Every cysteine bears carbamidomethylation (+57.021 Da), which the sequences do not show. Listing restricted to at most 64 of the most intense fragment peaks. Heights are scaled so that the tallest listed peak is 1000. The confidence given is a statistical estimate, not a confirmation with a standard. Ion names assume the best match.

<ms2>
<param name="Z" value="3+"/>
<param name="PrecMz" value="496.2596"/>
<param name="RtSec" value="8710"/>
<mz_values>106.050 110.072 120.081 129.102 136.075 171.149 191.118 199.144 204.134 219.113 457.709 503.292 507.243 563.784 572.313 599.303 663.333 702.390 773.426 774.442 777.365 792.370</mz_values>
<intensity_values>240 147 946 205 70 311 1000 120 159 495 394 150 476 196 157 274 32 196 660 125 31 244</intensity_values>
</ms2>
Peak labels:
y1+	106.050
Imm-H	110.072
b8++	457.709
b9++	507.243
b10++	563.784
b11++	599.303
Interpretation: AIHNDPEHVLAALS, good
Chemical formula: C65H103N19O21
Calculated monoisotopic mass: 1485.7576 Da
Precursor mass error: -0.4 ppm
Intensity explained: 26%
Cleavages seen: 5 of 13
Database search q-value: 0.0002
Protein's organism: Pseudomonas putida
Order not fixed by the main ion series: A1-H8, A12-L13

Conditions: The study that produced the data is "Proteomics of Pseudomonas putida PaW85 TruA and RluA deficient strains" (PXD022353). The analysed material came from Pseudomonas putida KT2440. Experimental condition: strain: PaW85 (KT2440 isogenic); material: whole cells; genotype: wild type; medium: M9 glucose + casamino acids; time: mid-log phase. Cleaved with trypsin. Acquisition was done on LTQ Orbitrap XL.